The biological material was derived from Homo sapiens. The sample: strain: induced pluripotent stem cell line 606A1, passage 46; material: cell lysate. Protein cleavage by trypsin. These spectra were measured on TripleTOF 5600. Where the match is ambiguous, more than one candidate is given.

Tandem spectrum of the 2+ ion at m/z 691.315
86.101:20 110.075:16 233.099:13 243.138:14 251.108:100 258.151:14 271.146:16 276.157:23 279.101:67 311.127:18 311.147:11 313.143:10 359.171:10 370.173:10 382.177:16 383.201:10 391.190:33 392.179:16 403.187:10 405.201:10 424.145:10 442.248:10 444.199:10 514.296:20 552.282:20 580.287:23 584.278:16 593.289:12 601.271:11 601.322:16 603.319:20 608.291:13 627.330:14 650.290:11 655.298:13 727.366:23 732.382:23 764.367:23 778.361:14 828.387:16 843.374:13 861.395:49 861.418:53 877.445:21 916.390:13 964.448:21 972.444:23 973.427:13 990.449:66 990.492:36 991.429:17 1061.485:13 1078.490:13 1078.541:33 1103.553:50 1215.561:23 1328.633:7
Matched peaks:
276.157  y2
391.190  y3
732.382  y6
861.418  y7
990.449  y8
1103.553  y9
552.282  y9^2
279.101  b2
392.179  b3
258.151  y2-18
972.444  y8-18
973.427  y8-17
251.108  a2
Likeliest peptide: DYIEEEVIDEK
Conf.: confident, 99%
Next best: none
PTMs: none | Formula: C60H92N12O25 | Cleavages seen: 6 of 10 | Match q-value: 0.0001 | Protein match: Rab3 GTPase-activating protein catalytic subunit (RAB3GAP1, Q15042) | Organism: Homo sapiens | Observed mass: 1380.615 Da